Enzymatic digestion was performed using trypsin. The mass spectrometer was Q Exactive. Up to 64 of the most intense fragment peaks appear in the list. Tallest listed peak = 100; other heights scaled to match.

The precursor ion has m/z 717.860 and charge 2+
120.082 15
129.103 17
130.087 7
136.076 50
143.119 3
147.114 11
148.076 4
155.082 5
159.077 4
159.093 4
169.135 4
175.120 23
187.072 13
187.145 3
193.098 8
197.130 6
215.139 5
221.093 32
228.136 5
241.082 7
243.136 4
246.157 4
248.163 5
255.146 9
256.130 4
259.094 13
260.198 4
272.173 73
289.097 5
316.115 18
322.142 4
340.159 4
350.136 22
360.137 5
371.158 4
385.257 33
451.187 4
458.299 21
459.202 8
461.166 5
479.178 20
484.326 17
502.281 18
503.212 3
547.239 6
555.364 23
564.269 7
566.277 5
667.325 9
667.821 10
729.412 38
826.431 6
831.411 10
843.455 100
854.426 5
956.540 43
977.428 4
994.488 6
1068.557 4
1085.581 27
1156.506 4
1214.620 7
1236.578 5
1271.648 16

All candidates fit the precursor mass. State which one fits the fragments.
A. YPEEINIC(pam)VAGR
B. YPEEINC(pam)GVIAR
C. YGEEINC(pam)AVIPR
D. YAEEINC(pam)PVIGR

Answer: C
Tally of matched b and y ions: 2 for A, 3 for B, 14 for C and 2 for D.

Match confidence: 90%
Labelled peaks:
136.076	Y immonium
159.077	internal GE-CO
175.120	y1
187.072	internal GE
193.098	a2
215.139	internal EI-CO
221.093	b2
228.136	internal IN
241.082	internal EE-H2O
243.136	internal EI
255.146	y2-NH3
259.094	internal EE
272.173	y2
289.097	internal NC(pam)
316.115	internal GEE
322.142	a3
350.136	b3
360.137	internal NC(pam)A
385.257	y3
451.187	a4
459.202	internal NC(pam)AV
461.166	b4-H2O
479.178	b4
484.326	y4
555.364	y5
729.412	y6
826.431	y7-NH3
843.455	y7
956.540	y8
1068.557	y9-NH3
1085.581	y9
1214.620	y10
1271.648	y11